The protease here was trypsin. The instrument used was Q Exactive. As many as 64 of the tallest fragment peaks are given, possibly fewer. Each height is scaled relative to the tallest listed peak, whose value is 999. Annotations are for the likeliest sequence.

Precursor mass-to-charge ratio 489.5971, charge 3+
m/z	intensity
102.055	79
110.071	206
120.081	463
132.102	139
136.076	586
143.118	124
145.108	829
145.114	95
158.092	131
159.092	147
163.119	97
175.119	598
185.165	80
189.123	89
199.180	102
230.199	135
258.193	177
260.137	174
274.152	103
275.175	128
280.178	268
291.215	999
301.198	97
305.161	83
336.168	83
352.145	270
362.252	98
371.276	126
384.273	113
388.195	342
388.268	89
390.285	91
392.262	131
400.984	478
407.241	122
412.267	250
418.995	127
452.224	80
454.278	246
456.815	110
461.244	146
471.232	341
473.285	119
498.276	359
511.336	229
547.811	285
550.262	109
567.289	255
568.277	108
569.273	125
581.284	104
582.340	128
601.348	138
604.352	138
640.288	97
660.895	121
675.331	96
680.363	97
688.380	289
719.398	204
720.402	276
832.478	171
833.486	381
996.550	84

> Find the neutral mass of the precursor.
1465.769 Da, from (m/z − 1.00728) × 3.

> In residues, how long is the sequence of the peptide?
11 residues long.

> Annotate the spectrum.
y1	175.12
y4	567.29
b3	412.27
b4	511.34
y1-NH3	158.09
y4-NH3	550.26
a3	384.27
imm(E)	102.06
imm(Y)	136.08
whole tag	145.11

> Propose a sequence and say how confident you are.
(+144.10)-GPIVM(+15.99)ELQTYR
Estimated confidence: 99%

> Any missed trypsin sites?
The peptide contains none.

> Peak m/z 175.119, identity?
At m/z 175.119 the ion is y1, which denotes the last residue (R), charge 1+.

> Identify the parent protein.
Pyruvate dehydrogenase E1 component subunit alpha, testis-specific form, mitochondrial (Pdha2, P35487), residues 279 to 289.